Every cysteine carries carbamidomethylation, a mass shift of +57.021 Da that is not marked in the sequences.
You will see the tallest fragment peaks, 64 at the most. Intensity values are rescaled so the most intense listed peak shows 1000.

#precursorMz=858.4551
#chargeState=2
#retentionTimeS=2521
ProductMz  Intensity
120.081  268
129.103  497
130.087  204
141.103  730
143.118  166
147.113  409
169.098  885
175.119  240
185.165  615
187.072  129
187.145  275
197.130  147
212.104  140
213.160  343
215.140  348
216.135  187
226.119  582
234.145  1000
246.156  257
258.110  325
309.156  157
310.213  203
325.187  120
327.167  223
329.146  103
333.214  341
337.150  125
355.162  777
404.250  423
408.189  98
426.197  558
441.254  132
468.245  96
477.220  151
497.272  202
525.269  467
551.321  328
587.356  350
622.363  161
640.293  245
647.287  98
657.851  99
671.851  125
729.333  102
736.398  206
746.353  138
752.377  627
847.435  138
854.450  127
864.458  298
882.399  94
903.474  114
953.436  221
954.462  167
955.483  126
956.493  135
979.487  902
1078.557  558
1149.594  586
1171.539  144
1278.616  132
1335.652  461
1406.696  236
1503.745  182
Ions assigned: 120.081 [F immonium] | 129.103 [y1-H2O] | 130.087 [y1-NH3] | 141.103 [int(PA-CO)] | 147.113 [y1] | 169.098 [int(PA)] | 185.165 [a2] | 187.072 [int(GE)] | 213.160 [b2] | 216.135 [y2-H2O] | 226.119 [int(PAG)] | 234.145 [y2] | 258.110 [int(AGE)] | 310.213 [b3] | 329.146 [int(AGEA)] | 333.214 [y3] | 355.162 [int(PAGE)] | 404.250 [y4] | 426.197 [int(PAGEA)] | 525.269 [int(PAGEAV)] | 551.321 [y5] | 622.363 [y6] | 736.398 [y7] | 752.377 [y15++] | 847.435 [y8-NH3] | 864.458 [y8] | 979.487 [y9] | 1078.557 [y10] | 1149.594 [y11] | 1335.652 [y13] | 1406.696 [y14] | 1503.745 [y15]
Peptide matches:
1) VLPAGEAVDQNAFAVSK | 99%
Mass error: +3.9 ppm | Intensity explained: 72% | Bonds covered: 14 of 16 | Measured neutral mass: 1714.896 Da | Stretches of unproven order: V1-L2, G5-E6

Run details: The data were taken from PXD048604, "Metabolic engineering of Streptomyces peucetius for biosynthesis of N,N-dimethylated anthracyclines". This sample is of Streptomyces peucetius subsp. caesius origin. Proteins were cut into peptides with trypsin. Peptides were fragmented with HCD and the spectra were recorded on Q Exactive HF.